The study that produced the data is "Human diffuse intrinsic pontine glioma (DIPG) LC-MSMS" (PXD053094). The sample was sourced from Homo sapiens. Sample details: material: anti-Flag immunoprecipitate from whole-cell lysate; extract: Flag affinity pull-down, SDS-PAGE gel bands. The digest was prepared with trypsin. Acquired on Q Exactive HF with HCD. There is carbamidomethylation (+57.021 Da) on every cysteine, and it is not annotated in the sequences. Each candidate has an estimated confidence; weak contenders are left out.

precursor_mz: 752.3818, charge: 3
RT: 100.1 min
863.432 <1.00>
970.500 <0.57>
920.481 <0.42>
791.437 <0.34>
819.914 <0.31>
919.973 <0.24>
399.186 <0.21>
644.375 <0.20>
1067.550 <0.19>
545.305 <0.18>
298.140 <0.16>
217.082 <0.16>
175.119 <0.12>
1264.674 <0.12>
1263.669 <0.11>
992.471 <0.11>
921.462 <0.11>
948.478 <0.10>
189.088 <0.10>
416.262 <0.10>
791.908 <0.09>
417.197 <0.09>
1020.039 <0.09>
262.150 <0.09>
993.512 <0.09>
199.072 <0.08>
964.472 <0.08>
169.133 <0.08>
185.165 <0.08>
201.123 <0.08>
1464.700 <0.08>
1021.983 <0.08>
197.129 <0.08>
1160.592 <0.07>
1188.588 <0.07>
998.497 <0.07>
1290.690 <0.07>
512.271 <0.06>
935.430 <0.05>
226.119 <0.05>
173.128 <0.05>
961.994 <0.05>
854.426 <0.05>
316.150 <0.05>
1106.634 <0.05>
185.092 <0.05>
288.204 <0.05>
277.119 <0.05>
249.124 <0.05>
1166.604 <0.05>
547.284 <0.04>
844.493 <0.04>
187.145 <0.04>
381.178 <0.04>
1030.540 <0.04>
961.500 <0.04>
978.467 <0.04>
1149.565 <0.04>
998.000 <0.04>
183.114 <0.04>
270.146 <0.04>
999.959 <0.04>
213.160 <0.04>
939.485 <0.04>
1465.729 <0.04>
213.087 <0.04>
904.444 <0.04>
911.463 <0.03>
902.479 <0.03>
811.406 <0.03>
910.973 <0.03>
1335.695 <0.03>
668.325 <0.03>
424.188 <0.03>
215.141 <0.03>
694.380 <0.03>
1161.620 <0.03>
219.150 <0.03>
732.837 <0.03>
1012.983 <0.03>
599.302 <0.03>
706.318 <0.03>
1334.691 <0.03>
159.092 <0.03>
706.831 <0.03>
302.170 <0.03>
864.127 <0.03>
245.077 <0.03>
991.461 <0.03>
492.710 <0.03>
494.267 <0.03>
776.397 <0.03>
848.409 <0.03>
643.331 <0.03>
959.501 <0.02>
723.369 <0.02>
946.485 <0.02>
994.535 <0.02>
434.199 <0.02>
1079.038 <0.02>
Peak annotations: no ion series assigned
Hits: unassigned